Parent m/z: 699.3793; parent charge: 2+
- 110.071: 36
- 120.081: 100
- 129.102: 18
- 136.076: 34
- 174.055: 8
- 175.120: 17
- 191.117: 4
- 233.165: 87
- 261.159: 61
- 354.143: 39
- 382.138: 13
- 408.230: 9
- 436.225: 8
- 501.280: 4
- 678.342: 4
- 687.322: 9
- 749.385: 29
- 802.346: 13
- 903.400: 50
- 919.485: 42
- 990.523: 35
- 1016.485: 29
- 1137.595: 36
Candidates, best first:
  LFFAGLALESMAK [very strong, 99%]
Mods: none
Chemical formula: C66H104N14O17S
Calculated mass: 1396.7425 Da
Explained intensity: 63%
Cleavages seen: 6 of 12
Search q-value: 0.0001
Observed mass: 1396.744 Da
Stretches of unproven order: L1-F2, G5-L6, L8-E9, S10-K13
Ions assigned:
- 110.071: 36 (?)
- 120.081: 100 (F immonium)
- 129.102: 18 (y1-18)
- 136.076: 34 (?)
- 174.055: 8 (?)
- 175.120: 17 (?)
- 191.117: 4 (?)
- 233.165: 87 (a2)
- 261.159: 61 (b2)
- 354.143: 39 (?)
- 382.138: 13 (?)
- 408.230: 9 (b3)
- 436.225: 8 (y4)
- 501.280: 4 (?)
- 678.342: 4 (y6)
- 687.322: 9 (?)
- 749.385: 29 (y7)
- 802.346: 13 (?)
- 903.400: 50 (?)
- 919.485: 42 (y9)
- 990.523: 35 (y10)
- 1016.485: 29 (?)
- 1137.595: 36 (y11)

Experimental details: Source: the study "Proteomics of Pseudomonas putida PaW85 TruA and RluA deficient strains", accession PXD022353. Sample species: Pseudomonas putida KT2440. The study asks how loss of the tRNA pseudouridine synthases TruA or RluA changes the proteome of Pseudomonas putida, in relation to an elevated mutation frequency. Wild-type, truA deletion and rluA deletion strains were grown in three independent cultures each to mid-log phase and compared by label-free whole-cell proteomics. The digestion used trypsin. Mass spectrometer used: LTQ Orbitrap XL.